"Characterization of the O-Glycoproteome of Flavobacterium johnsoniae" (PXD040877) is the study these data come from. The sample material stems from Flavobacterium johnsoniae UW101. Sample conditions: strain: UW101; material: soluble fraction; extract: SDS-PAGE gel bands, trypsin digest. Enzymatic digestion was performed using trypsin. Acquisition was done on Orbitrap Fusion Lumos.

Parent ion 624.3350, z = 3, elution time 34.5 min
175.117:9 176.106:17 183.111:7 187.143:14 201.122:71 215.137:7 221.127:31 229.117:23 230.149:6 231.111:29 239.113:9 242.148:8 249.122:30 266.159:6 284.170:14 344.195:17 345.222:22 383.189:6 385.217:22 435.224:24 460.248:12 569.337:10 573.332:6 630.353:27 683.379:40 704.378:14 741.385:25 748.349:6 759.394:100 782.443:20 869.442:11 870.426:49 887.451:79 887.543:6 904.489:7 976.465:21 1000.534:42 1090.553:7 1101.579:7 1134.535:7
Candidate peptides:
#1 DLFTKQENLVNAITHK: 0.90
Modified residues: none; Precursor mass error: -6.2 ppm; Organism: Flavobacterium johnsoniae; Residues the ladder does not order: D1-L2, F3-N8, A12-I13, H15-K16
Peak assignments: 284.17 = y2; 385.22 = y3; 569.34 = y5; 683.38 = y6; 782.44 = y7; 229.12 = b2; 976.47 = b8; 266.16 = y2-H2O; 201.12 = a2